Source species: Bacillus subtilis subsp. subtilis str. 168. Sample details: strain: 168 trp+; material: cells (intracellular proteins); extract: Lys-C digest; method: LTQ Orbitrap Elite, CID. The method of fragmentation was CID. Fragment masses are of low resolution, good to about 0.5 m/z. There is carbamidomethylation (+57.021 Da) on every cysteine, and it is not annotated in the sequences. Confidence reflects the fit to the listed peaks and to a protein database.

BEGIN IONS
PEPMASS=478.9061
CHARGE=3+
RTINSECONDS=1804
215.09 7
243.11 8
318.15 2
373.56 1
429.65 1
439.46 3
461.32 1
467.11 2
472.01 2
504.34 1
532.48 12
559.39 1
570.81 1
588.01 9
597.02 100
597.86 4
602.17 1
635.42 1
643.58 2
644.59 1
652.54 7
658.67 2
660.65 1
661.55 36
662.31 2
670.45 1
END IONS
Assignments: 597.02: y9++ | 661.55: y10++ | 532.48: y8++ | 588.01: y9-H2O++ | 243.11: b2 | 652.54: y10-H2O++ | 215.09: a2 | 439.46: y7++
Interpretation: LEEWIEMSNRK
Chance of being right: 99%
Modified residues: none
Monoisotopic mass: 1433.6973 Da
Intensity explained: 86%
Bond coverage: 4 of 10
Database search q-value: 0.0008
From protein: General stress protein 13 (yugI, P80870)
Residues whose order the peaks leave open: I5-K11